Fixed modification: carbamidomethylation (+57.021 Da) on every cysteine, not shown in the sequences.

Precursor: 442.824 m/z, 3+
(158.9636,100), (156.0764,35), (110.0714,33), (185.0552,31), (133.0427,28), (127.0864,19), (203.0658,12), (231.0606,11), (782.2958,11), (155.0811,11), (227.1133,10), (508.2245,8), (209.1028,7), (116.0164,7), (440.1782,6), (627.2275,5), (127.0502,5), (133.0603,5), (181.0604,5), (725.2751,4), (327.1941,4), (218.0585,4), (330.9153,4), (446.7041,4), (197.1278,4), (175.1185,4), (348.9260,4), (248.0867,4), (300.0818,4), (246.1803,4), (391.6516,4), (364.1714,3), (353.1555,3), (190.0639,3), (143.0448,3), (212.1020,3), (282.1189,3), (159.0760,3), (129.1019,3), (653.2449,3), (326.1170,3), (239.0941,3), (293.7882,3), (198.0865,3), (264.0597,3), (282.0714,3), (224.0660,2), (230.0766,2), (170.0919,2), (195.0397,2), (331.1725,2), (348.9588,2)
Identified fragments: 156.0764 y1, 227.1133 y2, 364.1714 y3, 508.2245 y5, 725.2751 y7, 782.2958 y8, 391.6516 y8++, 440.1782 y9++, 231.0606 b2, 209.1028 y2-H2O, 203.0658 a2, 212.1020 int(GPG), 282.1189 int(GSH), 353.1555 int(GSHA), 110.0714 imm. H, 133.0427 imm. C(cam)
Leading candidate: DDCGPGGCGSHAH (99%)
PTMs: only the fixed ones
Molecular formula: C49H71N19O21S2
Intensity explained: 40%
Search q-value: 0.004
Source protein: Pro-epidermal growth factor (Egf, P07522)
Residues: 837-849
Organism: Rattus norvegicus
Order taken from the database: C3-G4, G7-C8, G9-S10

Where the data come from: Source species: Rattus norvegicus. Recorded for this sample: method: nanoLC-MS/MS, data-dependent acquisition, label-free. The peptides come from proteins digested with trypsin.